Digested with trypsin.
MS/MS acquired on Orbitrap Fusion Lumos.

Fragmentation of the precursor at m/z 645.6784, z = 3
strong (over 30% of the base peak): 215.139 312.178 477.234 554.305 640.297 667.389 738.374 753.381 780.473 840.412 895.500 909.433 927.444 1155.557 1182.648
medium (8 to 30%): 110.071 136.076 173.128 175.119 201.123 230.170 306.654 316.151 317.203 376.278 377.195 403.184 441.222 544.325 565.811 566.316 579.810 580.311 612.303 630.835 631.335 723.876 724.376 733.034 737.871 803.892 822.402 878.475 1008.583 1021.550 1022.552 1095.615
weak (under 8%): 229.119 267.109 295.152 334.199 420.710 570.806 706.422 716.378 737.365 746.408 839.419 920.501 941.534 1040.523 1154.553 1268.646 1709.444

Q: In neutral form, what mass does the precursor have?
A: 1934.013 Da, the result of (m/z minus 1.00728) times 3.

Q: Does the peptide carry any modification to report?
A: Yes, as follows: a TMT 6/10/11-plex tag on the N-terminus and carbamidomethylation on C2.

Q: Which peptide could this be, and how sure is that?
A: [+229.1629]-SC[+57.0215]YLSSLDLLLEHR (confidence 0.99)

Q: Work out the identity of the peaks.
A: 110.071 imm(H), 136.076 imm(Y), 173.128 internal LS-CO, 175.119 y1, 201.123 internal LS, 229.119 internal LD, 230.170 tag ion, 267.109 internal EH, 295.152 y2-NH3, 312.178 y2, 316.151 internal SLD, 317.203 b1, 334.199 y5++, 403.184 internal SSLD, 441.222 y3, 477.234 b2, 554.305 y4, 612.303 a3, 640.297 b3, 667.389 y5, 753.381 b4, 780.473 y6, 822.402 b5-H2O, 840.412 b5, 878.475 y7-NH3, 895.500 y7, 909.433 b6-H2O, 927.444 b6, 1008.583 y8, 1040.523 b7, 1095.615 y9, 1155.557 b8, 1182.648 y10, 1268.646 b9

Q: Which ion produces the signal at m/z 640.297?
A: The annotation at m/z 640.297 is b3, which stands for the first 3 residues (SCY), charge 1+.

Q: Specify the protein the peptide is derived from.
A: Macro domain-containing protein (MACROD1, A0ABI8AKX7), residues 247 to 260.